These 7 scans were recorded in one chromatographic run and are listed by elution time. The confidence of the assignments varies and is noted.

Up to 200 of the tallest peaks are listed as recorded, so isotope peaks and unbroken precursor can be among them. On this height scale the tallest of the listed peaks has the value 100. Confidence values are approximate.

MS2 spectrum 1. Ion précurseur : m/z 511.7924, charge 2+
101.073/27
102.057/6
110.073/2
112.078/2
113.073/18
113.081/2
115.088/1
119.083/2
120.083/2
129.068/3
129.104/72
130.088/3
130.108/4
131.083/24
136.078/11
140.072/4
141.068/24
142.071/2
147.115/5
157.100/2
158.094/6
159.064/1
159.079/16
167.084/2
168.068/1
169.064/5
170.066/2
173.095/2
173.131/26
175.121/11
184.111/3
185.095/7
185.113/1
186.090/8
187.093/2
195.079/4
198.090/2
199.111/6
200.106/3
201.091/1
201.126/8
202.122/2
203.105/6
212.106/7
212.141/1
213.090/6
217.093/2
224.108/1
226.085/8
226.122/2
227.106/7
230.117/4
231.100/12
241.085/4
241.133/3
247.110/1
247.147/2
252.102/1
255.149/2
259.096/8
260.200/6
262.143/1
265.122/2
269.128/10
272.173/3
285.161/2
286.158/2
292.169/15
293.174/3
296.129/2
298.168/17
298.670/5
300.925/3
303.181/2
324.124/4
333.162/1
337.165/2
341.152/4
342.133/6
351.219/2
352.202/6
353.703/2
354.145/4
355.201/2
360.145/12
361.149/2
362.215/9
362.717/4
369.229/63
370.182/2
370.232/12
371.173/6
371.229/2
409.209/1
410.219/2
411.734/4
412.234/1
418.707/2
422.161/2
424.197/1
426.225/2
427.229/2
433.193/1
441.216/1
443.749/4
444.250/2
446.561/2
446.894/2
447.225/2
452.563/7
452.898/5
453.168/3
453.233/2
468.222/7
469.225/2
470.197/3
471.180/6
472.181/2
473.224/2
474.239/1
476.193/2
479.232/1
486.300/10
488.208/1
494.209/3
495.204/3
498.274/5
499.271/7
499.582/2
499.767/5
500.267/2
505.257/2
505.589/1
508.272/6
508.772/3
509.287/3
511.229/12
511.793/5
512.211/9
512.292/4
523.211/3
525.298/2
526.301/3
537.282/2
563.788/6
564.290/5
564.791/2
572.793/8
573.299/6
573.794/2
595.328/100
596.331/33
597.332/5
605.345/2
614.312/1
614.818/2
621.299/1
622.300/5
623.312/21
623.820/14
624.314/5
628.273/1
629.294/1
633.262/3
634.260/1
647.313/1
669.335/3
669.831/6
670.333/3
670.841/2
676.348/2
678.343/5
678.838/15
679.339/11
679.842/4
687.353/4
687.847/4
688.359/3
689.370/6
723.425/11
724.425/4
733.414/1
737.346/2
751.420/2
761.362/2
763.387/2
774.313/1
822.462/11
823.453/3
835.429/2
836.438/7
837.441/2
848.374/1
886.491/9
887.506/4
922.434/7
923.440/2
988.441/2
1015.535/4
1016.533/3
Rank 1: SLAQHPELK (90%)
Calculated mass: 1021.5556 Da; Share of listed intensity explained: 18%; Backbone bonds with an ion: 5 of 8; Taxon: Brochothrix thermosphacta; Measured neutral mass: 1021.570 Da; Order taken from the database: S1-L2, Q4-H5, P6-E7
Marked peaks: 147.115 = y_1 | 260.200 = y_2 | 486.300 = y_4 | 751.420 = y_6 | 822.462 = y_7 | 411.734 = y_7²⁺ | 201.126 = b_2 | 537.282 = b_5 | 763.387 = b_7 | 129.104 = y_1-H2O | 130.088 = y_1-NH3 | 371.229 = y_3-H2O | 605.345 = y_5-H2O | 303.181 = y_5-H2O²⁺ | 733.414 = y_6-H2O | 173.131 = a_2 | 511.793 = p²⁺ | 101.073 = immonium Q | 102.057 = immonium E | 110.073 = immonium H | 130.108 = y_1-H2O 13C | 412.234 = y_7²⁺ 13C | 512.292 = p²⁺ 13C
Likely also present: GTQTEEYKPEPPR [z=3] - 159.079 = b_2 | 175.121 = y_1 | 369.229 = y_3 | 498.274 = y_4 | 595.328 = y_5 | 723.425 = y_6 | 886.491 = y_7 | 1015.535 = y_8

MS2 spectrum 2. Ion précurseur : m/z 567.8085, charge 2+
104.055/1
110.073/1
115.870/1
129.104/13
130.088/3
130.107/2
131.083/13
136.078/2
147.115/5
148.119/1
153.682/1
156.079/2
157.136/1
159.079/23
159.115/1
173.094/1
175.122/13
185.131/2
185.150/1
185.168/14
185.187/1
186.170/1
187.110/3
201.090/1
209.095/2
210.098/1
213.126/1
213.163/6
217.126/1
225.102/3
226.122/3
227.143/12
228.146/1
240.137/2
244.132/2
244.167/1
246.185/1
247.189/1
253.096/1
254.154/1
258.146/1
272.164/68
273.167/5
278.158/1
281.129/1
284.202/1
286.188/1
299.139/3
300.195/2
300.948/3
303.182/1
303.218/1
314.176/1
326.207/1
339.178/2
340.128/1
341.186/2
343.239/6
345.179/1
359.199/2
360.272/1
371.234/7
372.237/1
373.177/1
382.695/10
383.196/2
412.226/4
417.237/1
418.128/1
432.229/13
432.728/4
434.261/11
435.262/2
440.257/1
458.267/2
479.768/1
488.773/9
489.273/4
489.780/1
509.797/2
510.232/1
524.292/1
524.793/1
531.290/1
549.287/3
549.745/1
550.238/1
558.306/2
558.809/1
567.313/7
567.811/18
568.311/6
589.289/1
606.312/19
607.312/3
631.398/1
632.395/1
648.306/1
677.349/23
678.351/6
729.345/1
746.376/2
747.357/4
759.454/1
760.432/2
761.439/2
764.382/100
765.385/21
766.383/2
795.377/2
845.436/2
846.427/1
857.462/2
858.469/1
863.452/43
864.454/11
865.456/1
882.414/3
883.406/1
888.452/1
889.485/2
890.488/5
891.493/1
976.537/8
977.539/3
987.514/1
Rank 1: SALVSAGDMKR (99%)
Calculated mass: 1133.5863 Da; Share of listed intensity explained: 80%; Backbone bonds with an ion: 10 of 10; Taxon: Brochothrix thermosphacta; Measured neutral mass: 1133.602 Da; Order taken from the database: none
Marked peaks: 175.122 = y_1 | 303.218 = y_2 | 434.261 = y_3 | 549.287 = y_4 | 606.312 = y_5 | 677.349 = y_6 | 339.178 = y_6²⁺ | 764.382 = y_7 | 382.695 = y_7²⁺ | 863.452 = y_8 | 432.229 = y_8²⁺ | 976.537 = y_9 | 488.773 = y_9²⁺ | 524.292 = y_10²⁺ | 159.079 = b_2 | 272.164 = b_3 | 371.234 = b_4 | 458.267 = b_5 | 286.188 = y_2-NH3 | 417.237 = y_3-NH3 | 589.289 = y_5-NH3 | 746.376 = y_7-H2O | 747.357 = y_7-NH3 | 845.436 = y_8-H2O | 846.427 = y_8-NH3 | 479.768 = y_9-H2O²⁺ | 254.154 = b_3-H2O | 440.257 = b_5-H2O | 131.083 = a_2 | 244.167 = a_3 | 343.239 = a_4 | 567.811 = p²⁺ | 157.136 = int(AL-CO) | 159.115 = int(VS-CO) | 185.131 = int(AL) | 185.168 = int(LV-CO) | 187.110 = int(VS) | 213.163 = int(LV) | 240.137 = int(VSA-H2O) | 258.146 = int(VSA) | 284.202 = int(ALV) | 300.195 = int(LVS) | 104.055 = immonium M | 186.170 = int(LV-CO) 13C | 273.167 = b_3 13C | 372.237 = b_4 13C | 383.196 = y_7²⁺ 13C | 432.728 = y_8²⁺ 13C | 435.262 = y_3 13C | 489.273 = y_9²⁺ 13C | 524.793 = y_10²⁺ 13C | 568.311 = p²⁺ 13C | 607.312 = y_5 13C | 678.351 = y_6 13C | 765.385 = y_7 13C | 766.383 = y_7 13C2 | 864.454 = y_8 13C | 865.456 = y_8 13C2 | 977.539 = y_9 13C

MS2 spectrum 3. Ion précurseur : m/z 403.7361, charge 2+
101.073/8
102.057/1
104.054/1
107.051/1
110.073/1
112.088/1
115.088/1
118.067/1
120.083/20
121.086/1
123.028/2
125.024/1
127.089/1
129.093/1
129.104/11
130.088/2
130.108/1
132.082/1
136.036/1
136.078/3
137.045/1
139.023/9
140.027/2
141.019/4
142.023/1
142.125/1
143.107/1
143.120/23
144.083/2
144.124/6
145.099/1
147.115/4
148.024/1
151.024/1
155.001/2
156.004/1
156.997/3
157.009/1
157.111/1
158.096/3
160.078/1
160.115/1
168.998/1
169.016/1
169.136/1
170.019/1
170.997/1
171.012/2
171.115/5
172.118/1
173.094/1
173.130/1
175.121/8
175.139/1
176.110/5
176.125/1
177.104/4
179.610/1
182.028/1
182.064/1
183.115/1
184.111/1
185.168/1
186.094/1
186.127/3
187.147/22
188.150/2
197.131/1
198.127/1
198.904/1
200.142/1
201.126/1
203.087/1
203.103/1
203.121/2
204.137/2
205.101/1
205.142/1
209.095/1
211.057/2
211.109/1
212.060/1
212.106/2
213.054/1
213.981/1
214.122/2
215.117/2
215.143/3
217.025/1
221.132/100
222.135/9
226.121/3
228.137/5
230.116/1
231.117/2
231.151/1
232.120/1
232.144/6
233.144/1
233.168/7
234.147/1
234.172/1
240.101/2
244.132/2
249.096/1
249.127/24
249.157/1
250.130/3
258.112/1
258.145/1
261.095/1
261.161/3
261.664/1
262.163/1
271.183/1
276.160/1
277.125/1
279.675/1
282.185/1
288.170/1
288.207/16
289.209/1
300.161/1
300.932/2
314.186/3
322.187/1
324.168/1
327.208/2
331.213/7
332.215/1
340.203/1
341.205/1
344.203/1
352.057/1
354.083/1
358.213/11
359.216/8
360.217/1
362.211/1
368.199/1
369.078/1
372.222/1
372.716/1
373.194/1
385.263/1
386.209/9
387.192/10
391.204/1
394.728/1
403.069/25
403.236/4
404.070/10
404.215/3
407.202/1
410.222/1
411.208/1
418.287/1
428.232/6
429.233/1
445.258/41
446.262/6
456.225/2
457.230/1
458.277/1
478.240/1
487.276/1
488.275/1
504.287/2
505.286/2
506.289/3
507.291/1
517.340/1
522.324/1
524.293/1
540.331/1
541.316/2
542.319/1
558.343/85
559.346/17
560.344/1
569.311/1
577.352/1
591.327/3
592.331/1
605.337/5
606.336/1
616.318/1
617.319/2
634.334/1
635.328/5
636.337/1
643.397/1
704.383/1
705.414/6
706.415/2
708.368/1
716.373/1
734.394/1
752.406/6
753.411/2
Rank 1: TFINVGR (99%)
Calculated mass: 805.4446 Da; Share of listed intensity explained: 51%; Backbone bonds with an ion: 6 of 6; Taxon: Brochothrix thermosphacta; Measured neutral mass: 805.458 Da; Order taken from the database: none
Marked peaks: 175.121 = y_1 | 232.144 = y_2 | 331.213 = y_3 | 445.258 = y_4 | 558.343 = y_5 | 279.675 = y_5²⁺ | 705.414 = y_6 | 249.127 = b_2 | 362.211 = b_3 | 157.111 = y_1-H2O | 158.096 = y_1-NH3 | 215.117 = y_2-NH3 | 314.186 = y_3-NH3 | 428.232 = y_4-NH3 | 541.316 = y_5-NH3 | 231.117 = b_2-H2O | 344.203 = b_3-H2O | 221.132 = a_2 | 394.728 = p-H2O²⁺ | 186.127 = int(NV-CO) | 200.142 = int(IN-CO) | 214.122 = int(NV) | 228.137 = int(IN) | 327.208 = int(INV) | 112.088 = immonium R-NH3 | 120.083 = immonium F | 121.086 = immonium F 13C | 176.125 = y_1 13C | 222.135 = a_2 13C | 232.120 = b_2-H2O 13C | 233.144 = y_2 13C | 250.130 = b_2 13C | 332.215 = y_3 13C | 429.233 = y_4-NH3 13C | 446.262 = y_4 13C | 542.319 = y_5-NH3 13C | 559.346 = y_5 13C | 706.415 = y_6 13C
Likely also present: TLDKFTTDIR [z=3] - 215.143 = b_2 | 288.207 = y_2 | 403.236 = y_3 | 504.287 = y_4 | 605.337 = b_5 | 752.406 = y_6

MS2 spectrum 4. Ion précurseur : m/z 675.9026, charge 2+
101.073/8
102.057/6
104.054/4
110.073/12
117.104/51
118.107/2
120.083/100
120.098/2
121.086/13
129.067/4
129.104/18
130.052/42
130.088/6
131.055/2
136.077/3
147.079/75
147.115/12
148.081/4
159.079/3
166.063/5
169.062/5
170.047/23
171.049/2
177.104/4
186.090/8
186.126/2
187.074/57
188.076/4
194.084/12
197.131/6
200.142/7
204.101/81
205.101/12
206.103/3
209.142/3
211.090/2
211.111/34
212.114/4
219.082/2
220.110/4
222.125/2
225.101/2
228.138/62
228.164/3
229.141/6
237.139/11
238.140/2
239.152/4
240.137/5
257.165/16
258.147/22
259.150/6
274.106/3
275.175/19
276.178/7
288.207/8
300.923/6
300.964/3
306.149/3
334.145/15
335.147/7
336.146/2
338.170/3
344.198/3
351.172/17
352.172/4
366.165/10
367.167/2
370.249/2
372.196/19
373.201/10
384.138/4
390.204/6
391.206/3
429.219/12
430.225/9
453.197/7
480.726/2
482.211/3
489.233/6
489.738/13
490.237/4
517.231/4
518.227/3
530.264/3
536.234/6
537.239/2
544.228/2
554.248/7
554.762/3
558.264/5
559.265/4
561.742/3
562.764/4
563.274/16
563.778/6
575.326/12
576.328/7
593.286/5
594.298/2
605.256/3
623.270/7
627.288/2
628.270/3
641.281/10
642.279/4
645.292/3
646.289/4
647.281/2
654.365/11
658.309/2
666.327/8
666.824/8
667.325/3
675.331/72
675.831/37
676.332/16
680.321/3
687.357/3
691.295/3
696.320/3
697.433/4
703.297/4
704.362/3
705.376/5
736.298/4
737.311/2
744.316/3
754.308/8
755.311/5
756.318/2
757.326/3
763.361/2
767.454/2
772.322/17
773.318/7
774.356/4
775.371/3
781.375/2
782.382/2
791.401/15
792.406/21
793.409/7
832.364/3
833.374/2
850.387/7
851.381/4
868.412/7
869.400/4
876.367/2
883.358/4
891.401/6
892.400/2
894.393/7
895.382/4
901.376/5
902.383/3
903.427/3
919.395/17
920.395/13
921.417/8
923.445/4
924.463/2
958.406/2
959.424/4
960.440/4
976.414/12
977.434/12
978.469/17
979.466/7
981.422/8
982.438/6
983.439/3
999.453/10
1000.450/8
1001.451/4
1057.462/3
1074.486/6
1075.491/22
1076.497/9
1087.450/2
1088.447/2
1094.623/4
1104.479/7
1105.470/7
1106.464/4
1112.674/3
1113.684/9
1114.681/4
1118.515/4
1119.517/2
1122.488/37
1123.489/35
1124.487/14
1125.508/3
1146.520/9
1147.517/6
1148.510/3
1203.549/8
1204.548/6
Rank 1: KQIDVIPPGDIR (75%)
Measured neutral mass: 1349.791 Da
Marked peaks: 288.207 = y_2 | 654.365 = y_6 | 767.454 = y_7 | 1094.623 = y_10 | 257.165 = b_2 | 370.249 = b_3 | 697.433 = b_6 | 239.152 = b_2-H2O | 240.137 = b_2-NH3 | 101.073 = immonium Q

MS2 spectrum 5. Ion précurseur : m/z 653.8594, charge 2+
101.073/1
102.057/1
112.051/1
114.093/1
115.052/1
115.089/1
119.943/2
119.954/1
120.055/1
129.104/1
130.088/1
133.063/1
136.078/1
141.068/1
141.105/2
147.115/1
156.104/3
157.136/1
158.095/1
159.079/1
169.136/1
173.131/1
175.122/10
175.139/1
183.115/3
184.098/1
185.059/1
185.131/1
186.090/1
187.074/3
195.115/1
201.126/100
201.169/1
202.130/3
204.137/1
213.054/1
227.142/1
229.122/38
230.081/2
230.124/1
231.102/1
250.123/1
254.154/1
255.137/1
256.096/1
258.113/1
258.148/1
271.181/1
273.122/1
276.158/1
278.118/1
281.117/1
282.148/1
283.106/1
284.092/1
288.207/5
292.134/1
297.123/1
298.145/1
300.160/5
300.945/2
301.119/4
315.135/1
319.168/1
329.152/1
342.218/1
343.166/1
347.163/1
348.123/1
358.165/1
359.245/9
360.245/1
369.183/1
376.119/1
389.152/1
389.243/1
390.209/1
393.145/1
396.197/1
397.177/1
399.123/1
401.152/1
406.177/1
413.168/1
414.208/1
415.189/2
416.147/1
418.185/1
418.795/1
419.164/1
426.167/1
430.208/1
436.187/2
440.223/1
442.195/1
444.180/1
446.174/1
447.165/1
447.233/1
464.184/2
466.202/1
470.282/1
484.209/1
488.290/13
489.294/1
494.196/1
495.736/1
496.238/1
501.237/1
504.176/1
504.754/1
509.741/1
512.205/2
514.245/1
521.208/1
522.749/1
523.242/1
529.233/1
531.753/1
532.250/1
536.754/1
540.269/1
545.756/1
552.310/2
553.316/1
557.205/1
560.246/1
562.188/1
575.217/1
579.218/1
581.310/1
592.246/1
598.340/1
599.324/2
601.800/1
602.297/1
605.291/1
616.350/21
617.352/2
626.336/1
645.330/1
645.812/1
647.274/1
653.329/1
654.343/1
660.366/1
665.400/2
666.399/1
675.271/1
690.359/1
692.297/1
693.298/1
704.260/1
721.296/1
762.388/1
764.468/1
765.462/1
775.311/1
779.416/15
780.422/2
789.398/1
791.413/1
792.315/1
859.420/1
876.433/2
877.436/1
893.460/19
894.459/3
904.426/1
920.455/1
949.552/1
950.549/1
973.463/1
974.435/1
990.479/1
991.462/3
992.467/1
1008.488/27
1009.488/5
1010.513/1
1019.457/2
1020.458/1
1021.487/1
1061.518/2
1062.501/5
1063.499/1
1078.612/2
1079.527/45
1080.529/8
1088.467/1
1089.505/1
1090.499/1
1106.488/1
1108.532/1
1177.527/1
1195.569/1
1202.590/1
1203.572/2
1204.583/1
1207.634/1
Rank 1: VEEGQVIYIEK (90%)
Calculated mass: 1305.6816 Da; Share of listed intensity explained: 33%; Backbone bonds with an ion: 10 of 10; Taxon: Brochothrix thermosphacta; Measured neutral mass: 1305.704 Da; Order taken from the database: none
Marked peaks: 147.115 = y_1 | 276.158 = y_2 | 389.243 = y_3 | 552.310 = y_4 | 665.400 = y_5 | 764.468 = y_6 | 949.552 = y_8 | 1207.634 = y_10 | 229.122 = b_2 | 358.165 = b_3 | 415.189 = b_4 | 130.088 = y_1-NH3 | 258.148 = y_2-H2O | 397.177 = b_4-H2O | 201.126 = a_2 | 645.330 = p-NH3²⁺ | 136.078 = immonium Y | 202.130 = a_2 13C | 230.124 = b_2 13C | 553.316 = y_4 13C | 666.399 = y_5 13C | 950.549 = y_8 13C

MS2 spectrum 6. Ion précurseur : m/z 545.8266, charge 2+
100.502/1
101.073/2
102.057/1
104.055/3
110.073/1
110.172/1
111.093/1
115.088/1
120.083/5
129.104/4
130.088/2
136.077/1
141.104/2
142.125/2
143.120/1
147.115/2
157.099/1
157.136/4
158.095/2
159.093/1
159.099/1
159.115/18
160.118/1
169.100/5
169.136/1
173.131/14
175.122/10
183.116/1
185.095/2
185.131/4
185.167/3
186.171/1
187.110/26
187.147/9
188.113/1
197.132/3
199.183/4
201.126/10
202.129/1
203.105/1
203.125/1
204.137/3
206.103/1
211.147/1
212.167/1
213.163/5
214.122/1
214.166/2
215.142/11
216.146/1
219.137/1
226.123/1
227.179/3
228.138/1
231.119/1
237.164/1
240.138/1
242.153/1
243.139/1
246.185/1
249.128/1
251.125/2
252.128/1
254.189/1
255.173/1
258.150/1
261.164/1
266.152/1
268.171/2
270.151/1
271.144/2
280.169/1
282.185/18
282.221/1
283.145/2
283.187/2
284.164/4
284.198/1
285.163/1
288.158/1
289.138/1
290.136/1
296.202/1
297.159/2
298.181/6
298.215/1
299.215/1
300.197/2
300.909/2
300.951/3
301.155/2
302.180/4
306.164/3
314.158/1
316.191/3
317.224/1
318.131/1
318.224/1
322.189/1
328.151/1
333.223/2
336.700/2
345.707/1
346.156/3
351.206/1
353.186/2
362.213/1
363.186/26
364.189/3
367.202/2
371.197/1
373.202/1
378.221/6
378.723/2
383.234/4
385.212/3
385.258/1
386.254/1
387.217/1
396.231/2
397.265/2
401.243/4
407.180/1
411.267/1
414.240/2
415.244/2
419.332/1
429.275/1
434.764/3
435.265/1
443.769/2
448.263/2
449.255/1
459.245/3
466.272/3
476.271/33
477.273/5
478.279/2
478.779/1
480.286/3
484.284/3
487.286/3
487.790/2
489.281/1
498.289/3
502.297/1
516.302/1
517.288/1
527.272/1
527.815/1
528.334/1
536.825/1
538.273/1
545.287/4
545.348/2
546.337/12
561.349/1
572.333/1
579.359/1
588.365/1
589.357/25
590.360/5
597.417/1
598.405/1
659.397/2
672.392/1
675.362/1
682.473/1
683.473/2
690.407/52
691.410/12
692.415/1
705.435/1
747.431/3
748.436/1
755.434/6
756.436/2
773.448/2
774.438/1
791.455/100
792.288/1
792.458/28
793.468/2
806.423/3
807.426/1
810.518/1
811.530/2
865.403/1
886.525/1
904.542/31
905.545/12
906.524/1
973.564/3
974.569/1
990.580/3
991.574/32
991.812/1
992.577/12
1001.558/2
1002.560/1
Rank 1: VSITTLIGMR (99%)
Calculated mass: 1089.6216 Da; Share of listed intensity explained: 72%; Backbone bonds with an ion: 9 of 9; Taxon: Brochothrix thermosphacta; Measured neutral mass: 1089.639 Da; Order taken from the database: none
Marked peaks: 175.122 = y_1 | 306.164 = y_2 | 363.186 = y_3 | 476.271 = y_4 | 589.357 = y_5 | 690.407 = y_6 | 345.707 = y_6²⁺ | 791.455 = y_7 | 396.231 = y_7²⁺ | 904.542 = y_8 | 991.574 = y_9 | 187.110 = b_2 | 300.197 = b_3 | 401.243 = b_4 | 502.297 = b_5 | 158.095 = y_1-NH3 | 289.138 = y_2-NH3 | 346.156 = y_3-NH3 | 459.245 = y_4-NH3 | 572.333 = y_5-NH3 | 672.392 = y_6-H2O | 336.700 = y_6-H2O²⁺ | 773.448 = y_7-H2O | 886.525 = y_8-H2O | 443.769 = y_8-H2O²⁺ | 973.564 = y_9-H2O | 487.286 = y_9-H2O²⁺ | 169.100 = b_2-H2O | 282.185 = b_3-H2O | 383.234 = b_4-H2O | 484.284 = b_5-H2O | 159.115 = a_2 | 536.825 = p-H2O²⁺ | 173.131 = int(SI-CO) | 183.116 = int(SI-H2O) | 185.095 = int(TT-H2O) | 187.147 = int(IT-CO) | 197.132 = int(IT-H2O) | 199.183 = int(LI-CO) | 201.126 = int(SI) | 203.105 = int(TT) | 215.142 = int(IT) | 227.179 = int(LI) | 298.181 = int(ITT-H2O) | 316.191 = int(ITT) | 415.244 = int(LIGM) | 429.275 = int(ITTL) | 104.055 = immonium M | 160.118 = a_2 13C | 188.113 = b_2 13C | 202.129 = int(SI) 13C | 216.146 = int(IT) 13C | 283.187 = b_3-H2O 13C | 364.189 = y_3 13C | 477.273 = y_4 13C | 478.279 = y_4 13C2 | 487.790 = y_9-H2O²⁺ 13C | 590.360 = y_5 13C | 691.410 = y_6 13C | 692.415 = y_6 13C2 | 792.458 = y_7 13C | 793.468 = y_7 13C2 | 905.545 = y_8 13C | 974.569 = y_9-H2O 13C | 992.577 = y_9 13C

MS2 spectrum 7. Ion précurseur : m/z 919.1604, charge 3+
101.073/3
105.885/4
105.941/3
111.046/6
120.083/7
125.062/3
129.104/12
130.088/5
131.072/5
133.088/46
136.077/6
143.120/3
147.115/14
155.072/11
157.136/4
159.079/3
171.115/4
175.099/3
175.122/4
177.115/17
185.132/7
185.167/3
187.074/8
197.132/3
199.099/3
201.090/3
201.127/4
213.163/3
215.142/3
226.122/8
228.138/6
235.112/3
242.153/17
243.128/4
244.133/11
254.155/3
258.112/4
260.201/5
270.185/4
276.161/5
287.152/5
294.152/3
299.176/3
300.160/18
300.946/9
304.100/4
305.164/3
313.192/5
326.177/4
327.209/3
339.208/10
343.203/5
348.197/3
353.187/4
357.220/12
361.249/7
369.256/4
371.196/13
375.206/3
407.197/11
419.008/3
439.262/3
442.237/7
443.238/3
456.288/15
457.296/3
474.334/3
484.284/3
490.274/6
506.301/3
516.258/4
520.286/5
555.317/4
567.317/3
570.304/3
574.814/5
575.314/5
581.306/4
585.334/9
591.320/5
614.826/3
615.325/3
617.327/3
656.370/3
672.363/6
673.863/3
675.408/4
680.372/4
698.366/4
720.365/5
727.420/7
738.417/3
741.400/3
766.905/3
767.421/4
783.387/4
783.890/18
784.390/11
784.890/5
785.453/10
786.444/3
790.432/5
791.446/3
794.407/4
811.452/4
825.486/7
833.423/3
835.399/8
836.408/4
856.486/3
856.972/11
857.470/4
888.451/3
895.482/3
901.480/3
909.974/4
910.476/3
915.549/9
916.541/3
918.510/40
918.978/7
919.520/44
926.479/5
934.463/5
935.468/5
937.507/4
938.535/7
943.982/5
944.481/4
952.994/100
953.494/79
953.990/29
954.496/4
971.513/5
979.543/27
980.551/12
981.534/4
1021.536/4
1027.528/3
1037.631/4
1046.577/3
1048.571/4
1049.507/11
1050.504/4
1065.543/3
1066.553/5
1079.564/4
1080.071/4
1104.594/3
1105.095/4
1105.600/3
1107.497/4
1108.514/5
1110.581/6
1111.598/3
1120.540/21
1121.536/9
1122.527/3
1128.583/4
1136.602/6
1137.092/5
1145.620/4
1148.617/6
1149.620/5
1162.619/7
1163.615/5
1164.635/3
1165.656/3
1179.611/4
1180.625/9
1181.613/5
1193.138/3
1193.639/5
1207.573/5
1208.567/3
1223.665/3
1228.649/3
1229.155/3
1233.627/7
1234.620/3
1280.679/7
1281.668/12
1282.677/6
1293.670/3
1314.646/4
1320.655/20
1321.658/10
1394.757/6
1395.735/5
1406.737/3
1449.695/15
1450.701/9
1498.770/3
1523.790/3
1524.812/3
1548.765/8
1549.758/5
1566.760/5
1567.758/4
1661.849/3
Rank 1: GELALNVQQNHSIQLMPAIQYLM[Oxidation]K (90%)
Calculated mass: 2754.4197 Da; Share of listed intensity explained: 17%; Backbone bonds with an ion: 13 of 23; Taxon: Brochothrix thermosphacta; Measured neutral mass: 2754.459 Da; Order taken from the database: G1-E2, N6-Q14, Y21-L22
Marked peaks: 147.115 = y_1 | 294.152 = y_2 | 570.304 = y_4 | 698.366 = y_5 | 811.452 = y_6 | 979.543 = y_8 | 490.274 = y_8²⁺ | 1110.581 = y_9 | 1223.665 = y_10 | 1136.602 = y_19²⁺ | 1193.138 = y_20²⁺ | 1228.649 = y_21²⁺ | 187.074 = b_2 | 300.160 = b_3 | 371.196 = b_4 | 484.284 = b_5 | 766.905 = b_14²⁺ | 937.507 = b_17²⁺ | 129.104 = y_1-H2O | 130.088 = y_1-NH3 | 915.549 = y_8-CH4SO | 767.421 = y_13-H2O²⁺ | 1021.536 = y_17-NH3²⁺ | 1104.594 = y_19-CH4SO²⁺ | 353.187 = b_4-H2O | 581.306 = b_6-NH3 | 680.372 = b_7-NH3 | 159.079 = a_2 | 343.203 = a_4 | 456.288 = a_5 | 101.073 = immonium Q | 136.077 = immonium Y | 457.296 = a_5 13C | 980.551 = y_8 13C | 1105.095 = y_19-CH4SO²⁺ 13C | 1105.600 = y_19-CH4SO²⁺ 13C2 | 1193.639 = y_20²⁺ 13C | 1229.155 = y_21²⁺ 13C
Likely also present: GALAELTNQFDSNLTIK [z=2] - 242.153 = b_3 | 260.201 = y_2 | 313.192 = b_4 | 361.249 = y_3 | 442.237 = b_5 | 474.334 = y_4 | 656.370 = b_7 | 1179.611 = y_10

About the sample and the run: Experimental condition: material: bacterial cells; medium: meat simulation medium; time: exponential growth phase. Proteolysis: trypsin. Note that the data were acquired on Q Exactive HF-X with HCD fragmentation.